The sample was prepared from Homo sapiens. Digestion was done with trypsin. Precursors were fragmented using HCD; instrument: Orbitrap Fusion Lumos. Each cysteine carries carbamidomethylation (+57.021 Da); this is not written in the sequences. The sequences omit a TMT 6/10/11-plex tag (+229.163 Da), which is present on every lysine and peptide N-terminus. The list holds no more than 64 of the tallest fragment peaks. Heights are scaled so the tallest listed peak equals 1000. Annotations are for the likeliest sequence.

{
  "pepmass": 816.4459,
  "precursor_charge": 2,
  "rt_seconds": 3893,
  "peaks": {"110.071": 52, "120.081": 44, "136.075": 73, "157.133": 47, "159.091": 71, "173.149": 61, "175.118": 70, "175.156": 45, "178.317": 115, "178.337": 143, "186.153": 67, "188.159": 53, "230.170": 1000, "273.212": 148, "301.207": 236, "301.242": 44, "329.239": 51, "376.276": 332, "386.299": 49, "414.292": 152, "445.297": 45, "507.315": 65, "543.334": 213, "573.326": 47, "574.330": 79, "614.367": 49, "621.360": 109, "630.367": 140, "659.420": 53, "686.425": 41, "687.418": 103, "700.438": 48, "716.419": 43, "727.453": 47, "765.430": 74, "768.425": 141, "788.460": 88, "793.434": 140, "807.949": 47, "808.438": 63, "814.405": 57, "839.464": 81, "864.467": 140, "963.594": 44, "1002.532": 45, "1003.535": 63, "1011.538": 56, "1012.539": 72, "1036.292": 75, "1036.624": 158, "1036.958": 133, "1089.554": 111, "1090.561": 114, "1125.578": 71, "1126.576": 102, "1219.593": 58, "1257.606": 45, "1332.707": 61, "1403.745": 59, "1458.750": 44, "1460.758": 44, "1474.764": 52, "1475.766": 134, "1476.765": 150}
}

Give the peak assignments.
376.28 -> y1+ +K | 507.32 -> y2+ +M | 621.36 -> y3+ +N | 768.43 -> y4+ +F | 839.46 -> y5+ +A | 1002.53 -> y6+ +Y | 1089.55 -> y7+ +S | 301.21 -> b1+ +A | 414.29 -> b2+ +L | 543.33 -> b3+ +E | 630.37 -> b4+ +S | 793.43 -> b5+ +Y | 864.47 -> b6+ +A | 1011.54 -> b7+ +F | 1125.58 -> b8+ +N | 273.21 -> a1+ | 386.30 -> a2+ | 765.43 -> a5+ | 120.08 -> immonium F | 136.08 -> immonium Y | 230.17 -> tag ion | 1090.56 -> y7+ 13C

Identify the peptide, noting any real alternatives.
ALESYAFNMK (prob. 0.99)

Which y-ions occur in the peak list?
y1, y2, y3, y4, y5, y6 and y7.